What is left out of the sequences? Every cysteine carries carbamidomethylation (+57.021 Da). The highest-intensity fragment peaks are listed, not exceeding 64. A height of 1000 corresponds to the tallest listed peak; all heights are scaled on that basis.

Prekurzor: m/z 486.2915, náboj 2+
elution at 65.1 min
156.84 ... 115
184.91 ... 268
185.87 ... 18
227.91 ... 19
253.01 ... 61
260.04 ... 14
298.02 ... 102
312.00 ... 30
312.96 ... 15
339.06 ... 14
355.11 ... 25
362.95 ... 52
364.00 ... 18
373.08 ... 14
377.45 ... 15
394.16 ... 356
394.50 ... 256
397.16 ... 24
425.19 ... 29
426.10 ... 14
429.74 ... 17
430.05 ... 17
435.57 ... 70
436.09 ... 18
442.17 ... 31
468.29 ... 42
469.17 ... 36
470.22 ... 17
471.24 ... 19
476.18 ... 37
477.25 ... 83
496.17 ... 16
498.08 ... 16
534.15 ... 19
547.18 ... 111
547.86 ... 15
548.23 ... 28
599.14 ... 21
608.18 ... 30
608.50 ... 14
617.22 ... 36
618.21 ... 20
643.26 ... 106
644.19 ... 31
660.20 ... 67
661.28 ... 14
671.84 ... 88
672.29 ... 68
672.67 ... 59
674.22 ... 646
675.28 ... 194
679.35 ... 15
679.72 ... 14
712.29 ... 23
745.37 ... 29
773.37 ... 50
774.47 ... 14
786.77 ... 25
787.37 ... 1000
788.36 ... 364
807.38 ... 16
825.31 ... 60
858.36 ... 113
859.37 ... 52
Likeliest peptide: LAIGEDLLK (confident, 99%)
Modified residues: none; Chemical formula: C44H78N10O14; Theoretical neutral mass: 970.5699 Da; Mass error: -1.5 ppm; Intensity explained: 64%; Backbone bonds with an ion: 7 of 8; Measured neutral mass: 970.568 Da
Assignments:
184.91 → b2
298.02 → b3
394.16 → y7^2+
477.25 → p-H2O^2+
599.14 → b6
617.22 → y5
674.22 → y6
675.28 → y6 iso1
712.29 → b7
787.37 → y7
788.36 → y7 iso1
825.31 → b8
858.36 → y8
859.37 → y8 iso1

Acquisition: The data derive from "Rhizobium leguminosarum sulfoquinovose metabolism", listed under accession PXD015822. Species: Rhizobium cf. leguminosarum. Recorded for this sample: material: whole cell lysate; treatment: sulfoquinovose. The peptides result from digestion with trypsin. The peptide ions were fragmented by CID; the mass spectrometer was LTQ Orbitrap Elite. MS2 resolution: low (0.5 m/z tolerance).